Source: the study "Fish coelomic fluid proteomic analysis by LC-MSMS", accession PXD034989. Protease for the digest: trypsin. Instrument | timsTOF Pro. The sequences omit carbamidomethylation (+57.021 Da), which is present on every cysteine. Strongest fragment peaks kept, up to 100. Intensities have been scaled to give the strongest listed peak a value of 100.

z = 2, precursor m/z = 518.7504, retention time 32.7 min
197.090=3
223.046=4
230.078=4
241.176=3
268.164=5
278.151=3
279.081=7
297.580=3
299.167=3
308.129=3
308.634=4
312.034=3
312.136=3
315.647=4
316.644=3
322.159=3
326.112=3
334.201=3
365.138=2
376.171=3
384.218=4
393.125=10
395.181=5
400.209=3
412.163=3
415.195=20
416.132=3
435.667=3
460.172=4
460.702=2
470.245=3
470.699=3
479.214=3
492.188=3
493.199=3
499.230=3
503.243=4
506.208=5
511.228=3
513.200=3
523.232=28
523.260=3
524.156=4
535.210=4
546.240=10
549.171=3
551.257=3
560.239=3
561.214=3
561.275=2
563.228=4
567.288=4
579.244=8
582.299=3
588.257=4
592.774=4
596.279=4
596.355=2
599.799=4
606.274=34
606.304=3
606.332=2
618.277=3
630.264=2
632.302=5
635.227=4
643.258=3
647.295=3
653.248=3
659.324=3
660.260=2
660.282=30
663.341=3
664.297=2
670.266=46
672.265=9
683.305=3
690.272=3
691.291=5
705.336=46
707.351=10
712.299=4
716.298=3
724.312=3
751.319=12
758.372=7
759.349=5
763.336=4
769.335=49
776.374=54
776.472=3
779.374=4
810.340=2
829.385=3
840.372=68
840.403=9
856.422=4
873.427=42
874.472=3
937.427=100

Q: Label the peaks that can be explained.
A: 278.151 (y2); 523.232 (y4); 670.266 (y5); 769.335 (y6); 840.372 (y7); 937.427 (y8); 268.164 (b3); 759.349 (b7); 506.208 (y4-NH3); 606.274 (y5-CH4SO); 653.248 (y5-NH3); 705.336 (y6-CH4SO); 776.374 (y7-CH4SO); 873.427 (y8-CH4SO); 460.702 (y8-NH3++); 393.125 (int(M(+15.99)MN)); 415.195 (int(PAVM(+15.99))); 492.188 (int(VM(+15.99)MN)); 546.240 (int(PAVM(+15.99)M)); 660.282 (int(PAVM(+15.99)MN))

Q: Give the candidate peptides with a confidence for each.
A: VPAVM(+15.99)MNMK
Probability correct: 0.98

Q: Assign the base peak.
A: The signal at m/z 937.427 corresponds to y8, namely the last 8 residues (PAVMMNMK), charge 1+.

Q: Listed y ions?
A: y2, y4, y5, y6, y7 and y8.